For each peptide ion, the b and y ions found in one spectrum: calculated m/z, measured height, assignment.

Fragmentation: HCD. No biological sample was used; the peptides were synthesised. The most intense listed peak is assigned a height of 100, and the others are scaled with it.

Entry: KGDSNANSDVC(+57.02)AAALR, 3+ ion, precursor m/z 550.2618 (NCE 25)
175.119	4	y1+
251.161	2	y5++
287.135	1	b6++
288.203	5	y2+
301.151	1	b3+
331.176	33	y6++
344.156	4	b7++
359.240	18	y3+
380.710	10	y7++
387.672	7	b8++
388.183	2	b4+
430.277	44	y4+
445.186	19	b9++
481.740	1	y9++
494.720	10	b10++
501.314	68	y5+
502.226	5	b5+
573.263	12	b6+
574.735	5	b11++
610.254	4	b12++
645.773	2	b13++
661.345	100	y6+
687.306	11	b7+
760.413	15	y7+
774.338	5	b8+
875.440	5	y8+
889.365	60	b9+
962.472	4	y9+
988.433	27	b10+
1148.464	2	b11+

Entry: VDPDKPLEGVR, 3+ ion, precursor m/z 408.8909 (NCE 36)
175.119	18	y1+
215.103	12	b2+
274.187	1	y2+
331.209	25	y3+
335.698	7	y6++
399.745	3	y7++
460.251	16	y4+
505.785	2	y9++
573.336	14	y5+
670.388	100	y6+
798.483	13	y7+
913.510	8	y8+

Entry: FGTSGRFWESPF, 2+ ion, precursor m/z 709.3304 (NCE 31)
166.086	2	y1+
205.097	6	b2+
263.139	100	y2+
306.145	3	b3+
350.171	16	y3+
534.749	1	b9++
578.265	2	b10++
606.299	4	b6+
753.368	3	b7+
939.447	7	b8+
1025.484	3	y8+
1068.490	26	b9+
1112.516	7	y9+
1155.522	37	b10+
1213.564	3	y10+

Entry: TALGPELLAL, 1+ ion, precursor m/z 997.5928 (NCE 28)
173.092	3	b2+
203.139	1	y2+
286.176	4	b3+
343.198	8	b4+
429.307	3	y4+
440.250	6	b5+
569.293	40	b6+
655.403	43	y6+
682.377	100	b7+
712.424	25	y7+
795.461	65	b8+
825.508	27	y8+
866.498	36	b9+